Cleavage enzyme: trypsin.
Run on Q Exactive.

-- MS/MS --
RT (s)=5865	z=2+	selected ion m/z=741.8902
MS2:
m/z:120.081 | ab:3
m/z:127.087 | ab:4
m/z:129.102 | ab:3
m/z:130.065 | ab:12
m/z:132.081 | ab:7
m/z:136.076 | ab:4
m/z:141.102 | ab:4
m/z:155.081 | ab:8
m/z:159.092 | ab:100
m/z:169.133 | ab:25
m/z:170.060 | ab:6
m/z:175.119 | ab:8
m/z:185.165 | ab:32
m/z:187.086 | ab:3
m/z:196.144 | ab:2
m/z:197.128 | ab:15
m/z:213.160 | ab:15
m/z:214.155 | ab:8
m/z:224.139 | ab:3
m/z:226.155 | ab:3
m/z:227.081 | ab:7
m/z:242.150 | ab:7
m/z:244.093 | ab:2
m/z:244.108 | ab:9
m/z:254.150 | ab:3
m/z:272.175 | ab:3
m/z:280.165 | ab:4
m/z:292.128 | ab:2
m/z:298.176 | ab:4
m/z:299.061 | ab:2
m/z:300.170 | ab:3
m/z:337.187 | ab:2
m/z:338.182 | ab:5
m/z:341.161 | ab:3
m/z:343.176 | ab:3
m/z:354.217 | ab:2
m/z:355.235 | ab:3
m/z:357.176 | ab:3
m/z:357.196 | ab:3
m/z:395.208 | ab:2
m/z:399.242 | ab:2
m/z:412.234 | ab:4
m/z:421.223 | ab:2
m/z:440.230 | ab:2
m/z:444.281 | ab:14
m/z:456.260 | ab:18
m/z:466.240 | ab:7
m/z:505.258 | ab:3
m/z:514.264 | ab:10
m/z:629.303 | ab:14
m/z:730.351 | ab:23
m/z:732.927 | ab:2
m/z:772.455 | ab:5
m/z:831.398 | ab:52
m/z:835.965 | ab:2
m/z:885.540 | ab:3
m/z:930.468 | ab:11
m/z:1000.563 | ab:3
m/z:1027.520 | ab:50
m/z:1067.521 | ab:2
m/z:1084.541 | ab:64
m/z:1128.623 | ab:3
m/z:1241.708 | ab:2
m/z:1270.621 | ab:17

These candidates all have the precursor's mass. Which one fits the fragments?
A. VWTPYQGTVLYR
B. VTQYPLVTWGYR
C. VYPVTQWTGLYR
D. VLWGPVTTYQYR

Option D.

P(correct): 99%
Annotation: 175.119: y1 +R, 338.182: y2 +Y, 466.240: y3 +Q, 629.303: y4 +Y, 730.351: y5 +T, 831.398: y6 +T, 930.468: y7 +V, 1027.520: y8 +P, 514.264: y8++, 1084.541: y9 +G, 1270.621: y10 +W, 213.160: b2 +VL, 399.242: b3 +W, 456.260: b4 +G, 505.258: y8-H2O++, 1067.521: y9-NH3, 185.165: a2, 127.087: internal GP-CO, 155.081: internal GP, 169.133: internal PV-CO, 197.128: internal PV, 244.108: internal WG, 254.150: internal GPV, 272.175: internal LW-CO, 280.165: internal PVT-H2O, 292.128: internal YQ, 298.176: internal PVT, 300.170: internal LW, 341.161: internal WGP, 440.230: internal WGPV, 136.076: imm(Y), 159.092: imm(W)
Likely interfering peptide: QLIQDISLQPSLK (2+), giving 242.150: b2, 355.235: b3, 444.281: y4, 772.455: y7, 885.540: y8, 1000.563: y9, 1128.623: y10, 1241.708: y11